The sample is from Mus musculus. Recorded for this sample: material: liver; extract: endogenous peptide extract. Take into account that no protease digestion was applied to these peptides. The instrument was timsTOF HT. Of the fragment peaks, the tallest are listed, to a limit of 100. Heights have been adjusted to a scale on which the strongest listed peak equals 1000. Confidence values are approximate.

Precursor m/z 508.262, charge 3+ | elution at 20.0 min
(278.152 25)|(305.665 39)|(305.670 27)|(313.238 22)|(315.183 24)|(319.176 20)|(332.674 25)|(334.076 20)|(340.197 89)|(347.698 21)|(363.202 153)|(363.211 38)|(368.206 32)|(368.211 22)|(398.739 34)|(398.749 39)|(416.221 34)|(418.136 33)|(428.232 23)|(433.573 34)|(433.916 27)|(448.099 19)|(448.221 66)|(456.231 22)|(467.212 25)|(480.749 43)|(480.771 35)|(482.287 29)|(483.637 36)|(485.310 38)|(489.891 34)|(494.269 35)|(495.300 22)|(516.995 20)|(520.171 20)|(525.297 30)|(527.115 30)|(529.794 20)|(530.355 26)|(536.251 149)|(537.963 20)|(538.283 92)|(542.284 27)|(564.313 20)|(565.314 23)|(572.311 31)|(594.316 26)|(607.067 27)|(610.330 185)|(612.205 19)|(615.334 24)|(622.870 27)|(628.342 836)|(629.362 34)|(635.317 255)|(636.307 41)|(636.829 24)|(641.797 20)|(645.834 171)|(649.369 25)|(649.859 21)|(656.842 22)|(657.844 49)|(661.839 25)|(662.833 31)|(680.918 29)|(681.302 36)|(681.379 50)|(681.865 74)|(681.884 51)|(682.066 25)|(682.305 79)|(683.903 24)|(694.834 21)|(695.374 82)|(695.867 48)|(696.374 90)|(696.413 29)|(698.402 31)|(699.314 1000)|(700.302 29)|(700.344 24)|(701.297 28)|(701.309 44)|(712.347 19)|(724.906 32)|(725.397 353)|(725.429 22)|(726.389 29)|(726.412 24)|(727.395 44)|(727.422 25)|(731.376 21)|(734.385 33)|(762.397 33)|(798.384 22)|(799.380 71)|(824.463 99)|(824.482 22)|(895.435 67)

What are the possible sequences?
SLRVGDPVYRM(+15.99)VD (confidence 99%)

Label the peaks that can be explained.
536.251 is y4 | 699.314 is y5 | 798.384 is y6 | 895.435 is y7 | 448.221 is y7^2 | 628.342 is b6 | 725.397 is b7 | 363.202 is b7^2 | 824.463 is b8 | 494.269 is b9^2 | 645.834 is b11^2 | 695.374 is b12^2 | 635.317 is y5-CH4SO | 681.302 is y5-H2O | 734.385 is y6-CH4SO | 416.221 is y7-CH4SO^2 | 340.197 is b3-NH3 | 495.300 is b5-H2O | 610.330 is b6-H2O | 305.670 is b6-H2O^2 | 636.829 is b11-H2O^2 | 762.397 is internal PVYRM(+15.99)V

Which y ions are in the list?
y4, y5, y6 and y7.